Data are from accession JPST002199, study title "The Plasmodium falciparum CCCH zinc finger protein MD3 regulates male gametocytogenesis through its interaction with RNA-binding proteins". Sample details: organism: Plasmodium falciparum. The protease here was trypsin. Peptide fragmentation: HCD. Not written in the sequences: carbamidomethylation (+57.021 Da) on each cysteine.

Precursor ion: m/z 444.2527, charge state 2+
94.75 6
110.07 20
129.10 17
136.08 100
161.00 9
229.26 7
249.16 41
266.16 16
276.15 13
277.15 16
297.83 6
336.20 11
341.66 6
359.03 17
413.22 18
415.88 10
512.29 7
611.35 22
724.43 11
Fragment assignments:
  136.08 immonium Y
  249.16 a2
  611.35 y5
  110.07 immonium H
  413.22 y3
  277.15 b2
  266.16 internal-HK
  276.15 y2
  336.20 internal-VVH
  724.43 y6
  512.29 y4
Rank 1: YLVVHKE
Conf.: 0.99
Runners-up: nothing close
PTMs: none
Calculated mass: 886.4913 Da
Backbone bonds with an ion: 5 of 6
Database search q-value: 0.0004
Measured neutral mass: 886.491 Da
Residues the ladder does not order: K6-E7